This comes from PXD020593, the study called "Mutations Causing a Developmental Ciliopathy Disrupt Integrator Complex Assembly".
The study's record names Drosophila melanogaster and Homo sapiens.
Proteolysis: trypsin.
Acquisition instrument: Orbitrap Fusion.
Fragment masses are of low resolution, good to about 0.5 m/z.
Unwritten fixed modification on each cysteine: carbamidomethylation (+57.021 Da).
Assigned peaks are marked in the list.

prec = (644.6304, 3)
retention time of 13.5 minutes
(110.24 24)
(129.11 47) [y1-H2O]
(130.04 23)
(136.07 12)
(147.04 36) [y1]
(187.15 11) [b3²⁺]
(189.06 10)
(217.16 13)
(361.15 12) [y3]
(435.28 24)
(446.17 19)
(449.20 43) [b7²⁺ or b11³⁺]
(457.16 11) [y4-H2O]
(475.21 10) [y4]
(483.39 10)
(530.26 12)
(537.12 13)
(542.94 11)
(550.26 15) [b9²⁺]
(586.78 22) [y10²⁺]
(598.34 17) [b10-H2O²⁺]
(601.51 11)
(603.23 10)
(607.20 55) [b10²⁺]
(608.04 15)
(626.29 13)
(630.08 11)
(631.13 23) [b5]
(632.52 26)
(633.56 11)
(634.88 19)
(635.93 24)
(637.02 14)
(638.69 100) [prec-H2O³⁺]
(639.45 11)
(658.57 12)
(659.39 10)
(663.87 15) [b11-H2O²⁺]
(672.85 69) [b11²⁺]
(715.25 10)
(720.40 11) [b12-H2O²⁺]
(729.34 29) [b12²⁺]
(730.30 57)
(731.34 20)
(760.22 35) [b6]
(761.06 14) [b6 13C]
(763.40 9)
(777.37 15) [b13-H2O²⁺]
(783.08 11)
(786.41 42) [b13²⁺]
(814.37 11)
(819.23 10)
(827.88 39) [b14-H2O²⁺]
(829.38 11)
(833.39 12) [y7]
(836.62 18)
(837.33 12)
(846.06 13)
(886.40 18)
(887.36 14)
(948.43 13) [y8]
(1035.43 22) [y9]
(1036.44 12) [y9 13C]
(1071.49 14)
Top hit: ERSEEEHSDNMLNTIK (confidence 98%)
Mods: none
Molecular formula: C77H126N24O32S
Precursor mass error: +0.2 ppm
Bonds covered: 11 of 15
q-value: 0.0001
Protein: Transcription factor Adf-1 (Adf1, P05552)
Residues: 191-206
Taxon: Drosophila melanogaster
Observed mass: 1930.869 Da
Order not shown by the fragments: E1-S3, T14-I15